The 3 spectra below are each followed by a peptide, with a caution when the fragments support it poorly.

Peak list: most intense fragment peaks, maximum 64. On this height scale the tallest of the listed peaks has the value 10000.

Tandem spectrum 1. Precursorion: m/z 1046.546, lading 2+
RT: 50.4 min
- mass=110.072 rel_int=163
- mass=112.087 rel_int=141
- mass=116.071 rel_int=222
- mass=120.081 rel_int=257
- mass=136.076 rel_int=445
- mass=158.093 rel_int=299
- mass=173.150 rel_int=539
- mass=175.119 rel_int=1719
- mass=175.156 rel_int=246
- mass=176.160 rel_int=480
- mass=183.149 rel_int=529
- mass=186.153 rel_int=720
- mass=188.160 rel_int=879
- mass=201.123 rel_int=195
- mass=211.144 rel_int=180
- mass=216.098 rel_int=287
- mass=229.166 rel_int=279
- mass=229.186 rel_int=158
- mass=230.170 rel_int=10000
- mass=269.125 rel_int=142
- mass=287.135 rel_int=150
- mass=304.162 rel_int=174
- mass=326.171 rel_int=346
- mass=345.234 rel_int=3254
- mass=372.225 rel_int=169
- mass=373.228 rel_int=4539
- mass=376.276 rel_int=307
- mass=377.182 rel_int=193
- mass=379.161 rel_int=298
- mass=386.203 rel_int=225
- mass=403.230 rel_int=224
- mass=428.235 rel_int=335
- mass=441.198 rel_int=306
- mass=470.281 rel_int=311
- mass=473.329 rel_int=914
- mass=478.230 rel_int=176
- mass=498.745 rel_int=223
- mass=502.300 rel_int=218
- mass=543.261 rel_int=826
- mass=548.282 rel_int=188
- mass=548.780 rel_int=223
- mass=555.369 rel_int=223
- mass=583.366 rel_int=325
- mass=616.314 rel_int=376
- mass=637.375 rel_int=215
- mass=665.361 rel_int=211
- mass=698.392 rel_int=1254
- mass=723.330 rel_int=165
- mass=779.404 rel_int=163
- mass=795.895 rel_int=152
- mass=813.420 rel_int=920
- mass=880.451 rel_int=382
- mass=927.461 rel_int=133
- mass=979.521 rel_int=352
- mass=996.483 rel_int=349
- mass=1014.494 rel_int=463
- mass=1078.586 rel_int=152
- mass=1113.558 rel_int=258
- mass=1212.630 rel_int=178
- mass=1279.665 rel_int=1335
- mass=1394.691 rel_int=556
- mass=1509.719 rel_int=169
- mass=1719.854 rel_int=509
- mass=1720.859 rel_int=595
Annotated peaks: y1 +R (175.119) | y2 +E (304.162) | y3 +V (403.230) | y4 +V (502.300) | y5 +Y (665.361) | y6 +N (779.404) | y7 +T (880.451) | y8 +V (979.521) | y9 +V (1078.586) | y12 +GGS (1279.665) | y13 +D (1394.691) | y14 +D (1509.719) | y16 +PL (1719.854) | b1 +(tmt)-E(me) (373.228) | b2 +P (470.281) | b3 +L (583.366) | b4 +D (698.392) | b5 +D (813.420) | b7 +GG (927.461) | b8 +S (1014.494) | b9 +V (1113.558) | b10 +V (1212.630) | y1-NH3 (158.093) | y2-NH3 (287.135) | y3-NH3 (386.203) | b8-H2O (996.483) | a1 (345.234) | a3 (555.369) | PL-CO internal (183.149) | VT internal (201.123) | PL internal (211.144) | TN internal (216.098) | PLD internal (326.171) | NYV internal (377.182) | TNY internal (379.161) | PLDD internal (441.198) | VTNY internal (478.230) | R-NH3 immonium (112.087) | Y immonium (136.076) | intact tag (230.170) | y16 iso1 (1720.859)
Proposed sequence: (tmt)-E(me)PLDDGGSVVTNYVVER (probable, 90%)
Calculated mass: 2091.0687 Da
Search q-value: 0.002
Protein match: Titin (Ttn, A2ASS6)
Taxon: Mus musculus
Residues whose order the peaks leave open: none

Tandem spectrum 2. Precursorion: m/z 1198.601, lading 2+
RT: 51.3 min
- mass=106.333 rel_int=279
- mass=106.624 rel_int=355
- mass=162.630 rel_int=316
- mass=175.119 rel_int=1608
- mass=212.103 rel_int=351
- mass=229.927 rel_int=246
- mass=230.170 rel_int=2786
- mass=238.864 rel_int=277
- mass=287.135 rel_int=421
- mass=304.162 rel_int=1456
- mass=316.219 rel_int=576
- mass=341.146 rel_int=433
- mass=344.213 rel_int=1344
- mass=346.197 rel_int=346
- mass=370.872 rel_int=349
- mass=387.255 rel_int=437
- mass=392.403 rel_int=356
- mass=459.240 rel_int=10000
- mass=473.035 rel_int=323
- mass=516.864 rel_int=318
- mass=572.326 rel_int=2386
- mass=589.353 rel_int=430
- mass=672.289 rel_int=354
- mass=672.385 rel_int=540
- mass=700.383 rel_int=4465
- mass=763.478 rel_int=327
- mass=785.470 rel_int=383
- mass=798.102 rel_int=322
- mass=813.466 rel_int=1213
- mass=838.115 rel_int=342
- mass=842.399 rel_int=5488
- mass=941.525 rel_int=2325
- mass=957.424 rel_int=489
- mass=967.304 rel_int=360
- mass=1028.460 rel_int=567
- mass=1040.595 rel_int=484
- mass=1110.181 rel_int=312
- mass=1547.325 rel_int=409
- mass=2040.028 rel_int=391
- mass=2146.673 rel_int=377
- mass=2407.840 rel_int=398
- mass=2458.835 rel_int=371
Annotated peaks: y1 +R (175.119) | y2 +E (304.162) | y6 (672.289) | y8 +GL (842.399) | y9 +D (957.424) | y10 +A (1028.460) | b1 +(tmt)-N (344.213) | b2 +D (459.240) | b3 +L (572.326) | b4 +Q (700.383) | b5 +L (813.466) | b6 +Q (941.525) | b7 +V (1040.595) | y2-NH3 (287.135) | a1 (316.219) | a4 (672.385) | a5 (785.470) | intact tag (230.170)
Proposed sequence: (tmt)-NDLQLQVQAEADGLAD(-h2o)AEER (favoured, 75%) or (tmt)-NDLQLQVQAEADGLADAE(-h2o)ER (outside chance, 10%)
Localization is not certain.
Protein match: Myosin-4 (Myh4, Q5SX39)
Taxon: Mus musculus

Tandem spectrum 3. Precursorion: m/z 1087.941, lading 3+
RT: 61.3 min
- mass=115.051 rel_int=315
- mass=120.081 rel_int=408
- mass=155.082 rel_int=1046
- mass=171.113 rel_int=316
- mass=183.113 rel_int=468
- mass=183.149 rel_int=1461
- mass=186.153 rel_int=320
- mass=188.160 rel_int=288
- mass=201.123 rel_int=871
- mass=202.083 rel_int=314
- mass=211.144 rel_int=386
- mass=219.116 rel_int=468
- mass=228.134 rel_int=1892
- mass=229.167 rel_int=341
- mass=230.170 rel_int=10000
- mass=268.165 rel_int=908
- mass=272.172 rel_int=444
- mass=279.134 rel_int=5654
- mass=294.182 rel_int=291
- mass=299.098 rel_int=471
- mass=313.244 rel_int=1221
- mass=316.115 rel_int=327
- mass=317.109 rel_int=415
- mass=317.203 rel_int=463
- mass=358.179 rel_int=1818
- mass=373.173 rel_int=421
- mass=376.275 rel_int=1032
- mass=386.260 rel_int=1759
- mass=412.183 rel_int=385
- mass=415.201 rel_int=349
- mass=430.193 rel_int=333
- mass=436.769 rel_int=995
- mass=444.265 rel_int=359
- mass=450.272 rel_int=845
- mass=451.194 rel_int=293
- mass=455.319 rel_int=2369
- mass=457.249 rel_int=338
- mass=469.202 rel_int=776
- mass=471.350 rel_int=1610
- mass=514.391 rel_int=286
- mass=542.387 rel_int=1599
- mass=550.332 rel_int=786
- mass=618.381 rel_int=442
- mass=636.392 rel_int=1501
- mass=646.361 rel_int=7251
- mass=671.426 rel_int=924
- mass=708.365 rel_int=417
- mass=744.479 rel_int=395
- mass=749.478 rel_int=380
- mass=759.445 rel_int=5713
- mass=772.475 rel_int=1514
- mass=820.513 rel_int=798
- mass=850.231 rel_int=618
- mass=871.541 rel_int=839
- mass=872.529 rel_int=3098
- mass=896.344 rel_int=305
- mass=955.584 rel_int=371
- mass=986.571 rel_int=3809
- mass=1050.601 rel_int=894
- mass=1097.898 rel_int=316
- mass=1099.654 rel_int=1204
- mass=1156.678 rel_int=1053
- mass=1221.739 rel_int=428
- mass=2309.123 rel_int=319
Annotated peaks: y2 +PY (279.134) | y3 +K(tmt) (636.392) | y4 +L (749.478) | y5 +A (820.513) | y7 +TE (1050.601) | b1 +(tmt)-S (317.203) | b4 +ITD (646.361) | b5 +I (759.445) | b6 +I (872.529) | b7 +N (986.571) | b8 +I (1099.654) | b9 +G (1156.678) | y3-H2O (618.381) | GG internal (115.051) | GP internal (155.082) | IG internal (171.113) | VT-H2O internal (183.113) | PL-CO internal (183.149) | VT internal (201.123) | GGS internal (202.083) | PL internal (211.144) | IN internal (228.134) | LGP internal (268.165) | GGSD internal (317.109) | PLM(ox) internal (358.179) | GSDL internal (373.173) | GPLM(ox) internal (415.201) | K(tmt)P internal (455.319) | PLM(ox)V internal (457.249) | LK(tmt) internal (471.350) | ALK(tmt) internal (542.387) | EALK(tmt) internal (671.426) | intact tag (230.170)
Proposed sequence: (tmt)-SITDIINIGIGGSDLGPLM(ox)VTEALK(tmt)PY (probable, 85%)
Calculated mass: 3260.7984 Da
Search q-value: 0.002
Termini: one end was not made by the enzyme
Residues whose order the peaks leave open: I2-D4, I10-V20, T21-E22, P26-Y27

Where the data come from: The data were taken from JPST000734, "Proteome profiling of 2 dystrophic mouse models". The sample analysed here came from Mus musculus. The sample was digested using trypsin. The peptide ions were fragmented by HCD; the mass spectrometer was Q Exactive.